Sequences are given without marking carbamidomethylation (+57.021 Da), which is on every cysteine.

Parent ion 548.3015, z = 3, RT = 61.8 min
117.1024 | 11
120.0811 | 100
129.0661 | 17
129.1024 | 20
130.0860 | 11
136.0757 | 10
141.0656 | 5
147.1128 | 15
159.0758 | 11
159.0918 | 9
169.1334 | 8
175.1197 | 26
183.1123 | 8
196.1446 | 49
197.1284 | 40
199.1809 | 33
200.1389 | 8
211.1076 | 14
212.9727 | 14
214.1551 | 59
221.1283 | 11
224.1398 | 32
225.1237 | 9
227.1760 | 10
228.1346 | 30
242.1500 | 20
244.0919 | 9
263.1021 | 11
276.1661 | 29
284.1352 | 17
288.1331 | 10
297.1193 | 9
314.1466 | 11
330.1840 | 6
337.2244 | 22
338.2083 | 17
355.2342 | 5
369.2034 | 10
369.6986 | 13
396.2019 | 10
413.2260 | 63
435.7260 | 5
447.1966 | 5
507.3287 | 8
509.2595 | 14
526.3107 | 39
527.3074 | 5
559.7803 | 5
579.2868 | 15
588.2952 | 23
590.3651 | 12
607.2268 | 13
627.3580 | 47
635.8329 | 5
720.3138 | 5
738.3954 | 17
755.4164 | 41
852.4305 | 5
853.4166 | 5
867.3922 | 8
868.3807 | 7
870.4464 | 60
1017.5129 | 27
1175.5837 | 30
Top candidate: QILLGTFDQTIHTR (confidence 0.99)
Precursor error: -0.7 ppm | Explained intensity: 69% | Cleavages seen: 12 of 13 | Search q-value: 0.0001 | Neutral mass: 1641.883 Da | Residues whose order the peaks leave open: Q1-I2
Peak assignments: y1 (175.1197), y2 (276.1661), y3 (413.2260), y4 (526.3107), y5 (627.3580), y6 (755.4164), y7 (870.4464), y7²⁺ (435.7260), y8 (1017.5129), y8²⁺ (509.2595), y9²⁺ (559.7803), y10 (1175.5837), y10²⁺ (588.2952), b2 (242.1500), b3 (355.2342), y3-NH3 (396.2019), y6-NH3 (738.3954), y6-H2O²⁺ (369.2034), y6-NH3²⁺ (369.6986), y7-H2O (852.4305), y7-NH3 (853.4166), y10-H2O²⁺ (579.2868), y11-H2O²⁺ (635.8329), b2-H2O (224.1398), b2-NH3 (225.1237), b3-H2O (337.2244), b3-NH3 (338.2083), b5-H2O (507.3287), a2 (214.1551), internal GT-H2O (141.0656), internal GT (159.0758), internal IL-CO (199.1809), internal IL (227.1760), internal DQ (244.0919), internal FD (263.1021), immonium F (120.0811)
Likely interfering peptide: INFLCYHAG/2 at m/z 547.76, with b2 (228.1346), y3 (284.1352), y4 (447.1966), y5 (607.2268), y6 (720.3138)

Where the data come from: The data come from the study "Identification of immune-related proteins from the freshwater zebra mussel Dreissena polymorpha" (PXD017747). Sample species: Dreissena polymorpha. Proteins were proteolysed with trypsin. Which instrument? Q Exactive HF.